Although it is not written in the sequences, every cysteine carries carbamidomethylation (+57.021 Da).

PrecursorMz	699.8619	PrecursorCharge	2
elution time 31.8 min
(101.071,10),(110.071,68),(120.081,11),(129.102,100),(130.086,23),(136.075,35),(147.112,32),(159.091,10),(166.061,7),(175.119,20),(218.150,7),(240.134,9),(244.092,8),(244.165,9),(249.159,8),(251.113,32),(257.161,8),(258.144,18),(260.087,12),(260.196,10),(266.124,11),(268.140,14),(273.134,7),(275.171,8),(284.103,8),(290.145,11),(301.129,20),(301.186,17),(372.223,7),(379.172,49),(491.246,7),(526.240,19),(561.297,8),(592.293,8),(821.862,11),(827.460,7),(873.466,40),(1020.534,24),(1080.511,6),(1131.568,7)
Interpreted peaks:
m/z 147.112: y1 +K
m/z 275.171: y2 +Q
m/z 491.246: y4 +SE
m/z 592.293: y5 +T
m/z 873.466: y8 +PAL
m/z 1020.534: y9 +F
m/z 251.113: b2 +(+42.01)-AH
m/z 379.172: b3 +Q
m/z 526.240: b4 +F
m/z 129.102: y1-H2O
m/z 130.086: y1-NH3
m/z 257.161: y2-H2O
m/z 258.144: y2-NH3
m/z 1131.568: y10-NH3
m/z 266.124: int(HQ)
m/z 101.071: imm(Q)
m/z 110.071: imm(H)
m/z 120.081: imm(F)
Call: (+42.01)-AHQFPALTSEQK
Certainty: 90%
Other possibilities: nothing close
Formula: C62H95N17O20
Theoretical neutral mass: 1397.6939 Da
Intensity explained: 65%
Precursor neutral mass: 1397.709 Da

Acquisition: Proteins were proteolysed with trypsin. Spectra from Q Exactive HF-X.